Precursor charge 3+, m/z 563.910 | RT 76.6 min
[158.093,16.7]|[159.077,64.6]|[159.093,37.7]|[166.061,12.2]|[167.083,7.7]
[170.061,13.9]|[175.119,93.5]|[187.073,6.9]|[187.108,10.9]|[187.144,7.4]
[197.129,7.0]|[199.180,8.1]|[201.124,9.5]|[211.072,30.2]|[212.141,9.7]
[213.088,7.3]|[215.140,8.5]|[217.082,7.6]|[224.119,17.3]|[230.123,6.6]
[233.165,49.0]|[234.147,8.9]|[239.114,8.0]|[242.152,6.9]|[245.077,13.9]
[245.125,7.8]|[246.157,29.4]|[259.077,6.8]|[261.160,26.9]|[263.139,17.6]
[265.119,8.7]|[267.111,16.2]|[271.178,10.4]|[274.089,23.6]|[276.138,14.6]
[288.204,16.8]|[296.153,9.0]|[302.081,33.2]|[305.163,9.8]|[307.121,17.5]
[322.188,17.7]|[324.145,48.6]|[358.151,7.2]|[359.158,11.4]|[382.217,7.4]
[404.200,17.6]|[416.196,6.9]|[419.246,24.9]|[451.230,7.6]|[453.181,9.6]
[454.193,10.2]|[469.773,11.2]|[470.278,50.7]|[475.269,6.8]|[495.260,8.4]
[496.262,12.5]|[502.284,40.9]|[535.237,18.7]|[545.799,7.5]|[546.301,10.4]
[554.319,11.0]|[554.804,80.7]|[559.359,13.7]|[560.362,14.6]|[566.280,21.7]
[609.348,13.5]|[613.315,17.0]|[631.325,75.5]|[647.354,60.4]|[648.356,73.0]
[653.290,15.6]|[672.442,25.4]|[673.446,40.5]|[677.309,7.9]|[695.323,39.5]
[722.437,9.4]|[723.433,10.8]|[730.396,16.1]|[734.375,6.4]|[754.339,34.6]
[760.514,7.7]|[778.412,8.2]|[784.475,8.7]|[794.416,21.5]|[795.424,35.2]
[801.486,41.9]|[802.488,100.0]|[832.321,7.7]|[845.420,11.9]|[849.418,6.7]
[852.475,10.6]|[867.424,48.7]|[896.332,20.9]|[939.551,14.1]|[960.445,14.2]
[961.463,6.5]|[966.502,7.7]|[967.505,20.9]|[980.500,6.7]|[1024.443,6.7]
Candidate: M[Oxidation]KQMMDDVEM[Oxidation]MIR (prob. 90%); else M[Oxidation]KQMMDDVEMM[Oxidation]IR (prob. 5%)
Localization is not certain.
Share of listed intensity explained: 23%; Cleavages seen: 10 of 12; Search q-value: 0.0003; Precursor neutral mass: 1688.708 Da; Stretches of unproven order: M1-K2
Annotation for the first candidate: 158.093 y1-17, 175.119 y1, 212.141 b2-64, 271.178 y2-17, 276.138 b2, 288.204 y2, 404.200 b3, 419.246 y3, 502.284 y4-64, 535.237 b4, 566.280 y4, 631.325 y5-64, 677.309 y5-18, 695.323 y5, 730.396 y6-64, 845.420 y7-64, 896.332 b7, 960.445 y8-64, 1024.443 y8

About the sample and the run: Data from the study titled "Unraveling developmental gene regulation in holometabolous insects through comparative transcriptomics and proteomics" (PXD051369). Sample from Bombyx mori. Sample details: material: whole animal; time: pupa, day 3 post-pupation; stage: pupa. Proteins were subjected to digestion with trypsin. MS/MS on Orbitrap Exploris 480, fragmentation by HCD.